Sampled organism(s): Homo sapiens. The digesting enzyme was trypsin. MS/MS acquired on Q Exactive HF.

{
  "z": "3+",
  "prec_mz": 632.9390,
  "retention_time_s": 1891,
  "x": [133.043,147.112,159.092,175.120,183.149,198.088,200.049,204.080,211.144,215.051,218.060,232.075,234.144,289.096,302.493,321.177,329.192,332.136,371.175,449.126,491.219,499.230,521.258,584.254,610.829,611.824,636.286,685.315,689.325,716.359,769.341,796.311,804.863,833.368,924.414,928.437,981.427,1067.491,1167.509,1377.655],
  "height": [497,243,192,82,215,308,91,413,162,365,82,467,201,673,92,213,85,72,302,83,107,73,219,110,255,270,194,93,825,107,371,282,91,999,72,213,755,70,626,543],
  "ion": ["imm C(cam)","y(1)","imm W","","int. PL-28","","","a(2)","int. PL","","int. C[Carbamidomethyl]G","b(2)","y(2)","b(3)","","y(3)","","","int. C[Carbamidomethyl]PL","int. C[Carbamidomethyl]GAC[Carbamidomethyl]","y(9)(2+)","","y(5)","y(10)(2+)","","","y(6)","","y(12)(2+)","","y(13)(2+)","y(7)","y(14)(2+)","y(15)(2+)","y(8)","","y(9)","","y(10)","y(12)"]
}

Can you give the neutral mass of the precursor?
First m/z − 1.00728, then × 3: 1895.795 Da.

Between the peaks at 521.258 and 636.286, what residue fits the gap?
It works out to 115.028, which fits aspartate (D) (residue mass 115.027).

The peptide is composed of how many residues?
17 residues long.

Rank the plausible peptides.
AC[Carbamidomethyl]GAC[Carbamidomethyl]PLWGKC[Carbamidomethyl]DAESSK (99%)

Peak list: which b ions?
b2 and b3.

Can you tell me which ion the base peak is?
m/z 833.368: y(15)(2+), the last 15 residues (GACPLWGKCDAESSK), charge 2+.